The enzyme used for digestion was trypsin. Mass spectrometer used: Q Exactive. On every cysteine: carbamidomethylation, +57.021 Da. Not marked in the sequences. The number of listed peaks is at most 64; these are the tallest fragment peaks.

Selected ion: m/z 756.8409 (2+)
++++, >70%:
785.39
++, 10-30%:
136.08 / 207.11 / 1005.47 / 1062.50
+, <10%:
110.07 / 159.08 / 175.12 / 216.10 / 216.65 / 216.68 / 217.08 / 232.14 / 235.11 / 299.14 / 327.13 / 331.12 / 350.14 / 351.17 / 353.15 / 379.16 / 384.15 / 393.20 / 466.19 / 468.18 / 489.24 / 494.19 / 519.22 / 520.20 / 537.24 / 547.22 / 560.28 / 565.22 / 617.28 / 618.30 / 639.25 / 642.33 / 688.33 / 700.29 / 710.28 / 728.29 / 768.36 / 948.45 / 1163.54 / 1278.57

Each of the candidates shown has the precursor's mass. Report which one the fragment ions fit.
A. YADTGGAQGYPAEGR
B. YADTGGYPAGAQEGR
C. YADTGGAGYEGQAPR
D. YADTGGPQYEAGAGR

Answer B: YADTGGYPAGAQEGR. Matched ions (b and y): 10 for A, 16 for B, 9 for C and 11 for D.

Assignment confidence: 99%
Fragment assignments:
| m/z | ion |
|---|---|
| 136.08 | imm(Y) |
| 159.08 | internal-TG |
| 175.12 | y1 |
| 207.11 | a2 |
| 216.10 | internal-TGG |
| 217.08 | internal-DT |
| 232.14 | y2 |
| 235.11 | b2 |
| 331.12 | internal-DTGG |
| 350.14 | b3 |
| 379.16 | internal-TGGY |
| 393.20 | y8 2+ |
| 489.24 | y4 |
| 547.22 | b6-H2O |
| 560.28 | y5 |
| 565.22 | b6 |
| 688.33 | y7 |
| 700.29 | a7 |
| 710.28 | b7-H2O |
| 728.29 | b7 |
| 768.36 | y8-NH3 |
| 785.39 | y8 |
| 948.45 | y9 |
| 1005.47 | y10 |
| 1062.50 | y11 |
| 1163.54 | y12 |
| 1278.57 | y13 |